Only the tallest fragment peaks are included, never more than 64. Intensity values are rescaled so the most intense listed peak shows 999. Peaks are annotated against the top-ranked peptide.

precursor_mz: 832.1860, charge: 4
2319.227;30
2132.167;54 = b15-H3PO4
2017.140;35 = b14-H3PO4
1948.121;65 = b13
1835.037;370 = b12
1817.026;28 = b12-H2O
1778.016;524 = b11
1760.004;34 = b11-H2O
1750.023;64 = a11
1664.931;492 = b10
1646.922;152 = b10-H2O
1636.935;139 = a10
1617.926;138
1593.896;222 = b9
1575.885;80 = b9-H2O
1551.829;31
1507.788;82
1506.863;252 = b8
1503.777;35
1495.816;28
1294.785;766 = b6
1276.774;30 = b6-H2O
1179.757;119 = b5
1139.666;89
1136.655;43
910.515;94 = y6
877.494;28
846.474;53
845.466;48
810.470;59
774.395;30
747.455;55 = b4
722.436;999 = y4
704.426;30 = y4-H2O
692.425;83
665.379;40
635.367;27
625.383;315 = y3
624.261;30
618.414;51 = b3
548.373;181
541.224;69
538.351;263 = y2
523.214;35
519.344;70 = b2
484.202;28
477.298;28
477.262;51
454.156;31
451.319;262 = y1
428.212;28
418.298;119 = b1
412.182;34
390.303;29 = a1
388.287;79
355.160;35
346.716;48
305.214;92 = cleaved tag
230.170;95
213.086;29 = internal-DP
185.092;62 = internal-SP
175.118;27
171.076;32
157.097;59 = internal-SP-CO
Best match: (tmtpro)-ITVEK(tmtpro)DPDSALGIS(ph)DGETSPSSK(tmtpro) (prob. 0.95)
Mods: a TMTpro tag on the N-terminus, a TMTpro tag on K5, phosphorylation on S14 and a TMTpro tag on K23 | Theoretical neutral mass: 3324.7159 Da | Explained intensity: 78% | Bonds covered: 17 of 22 | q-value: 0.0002 | Protein match: Cordon-bleu protein-like 1 (Cobll1, Q3UMF0) | Protein positions: 533-555 | Protein's organism: Mus musculus | Observed mass: 3324.715 Da | Residues whose order the peaks leave open: P7-D8, S14-E17, T18-S19

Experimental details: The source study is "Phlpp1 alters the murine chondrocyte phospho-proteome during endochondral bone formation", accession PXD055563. The sample analysed here came from Mus musculus. Sample details: material: chondrocytes; extract: phosphopeptide enriched (Fe-NTA); fraction: 11. The protein sample was treated with trypsin for digestion. Instrument = Orbitrap Fusion Lumos.